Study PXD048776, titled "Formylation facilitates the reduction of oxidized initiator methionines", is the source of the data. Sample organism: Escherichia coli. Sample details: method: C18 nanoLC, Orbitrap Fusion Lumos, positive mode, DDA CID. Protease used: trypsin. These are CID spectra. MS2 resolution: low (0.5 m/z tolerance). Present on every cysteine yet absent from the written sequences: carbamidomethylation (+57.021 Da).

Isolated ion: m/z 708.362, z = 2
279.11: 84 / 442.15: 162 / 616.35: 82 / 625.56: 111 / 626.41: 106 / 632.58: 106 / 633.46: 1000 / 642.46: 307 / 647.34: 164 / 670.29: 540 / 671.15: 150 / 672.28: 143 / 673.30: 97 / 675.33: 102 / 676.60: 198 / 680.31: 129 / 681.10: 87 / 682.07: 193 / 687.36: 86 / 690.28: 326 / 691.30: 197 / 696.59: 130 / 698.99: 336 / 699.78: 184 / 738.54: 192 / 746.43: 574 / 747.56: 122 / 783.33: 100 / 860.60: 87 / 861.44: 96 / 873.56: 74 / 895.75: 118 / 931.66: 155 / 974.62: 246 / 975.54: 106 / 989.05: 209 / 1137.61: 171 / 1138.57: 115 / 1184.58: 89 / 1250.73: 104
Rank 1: LQLDYIDLYLM(+15.99)
Probability correct: 99%
Lower-ranked matches: none found
Modifications: oxidation on M11 | Formula: C66H102N12O20S | Theoretical neutral mass: 1414.7054 Da | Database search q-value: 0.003 | Protein: Methylglyoxal reductase DkgA (dkgA, Q8XBT6) | Neutral mass: 1414.709 Da
Fragment assignments: 279.11 (y2); 442.15 (y3); 670.29 (y5); 783.33 (y6); 633.46 (b5); 746.43 (b6); 861.44 (b7); 974.62 (b8); 1137.61 (b9); 1250.73 (b10); 616.35 (b5-17); 698.99 (precursor-18^2); 671.15 (y5 M+1); 747.56 (b6 M+1); 975.54 (b8 M+1); 1138.57 (b9 M+1)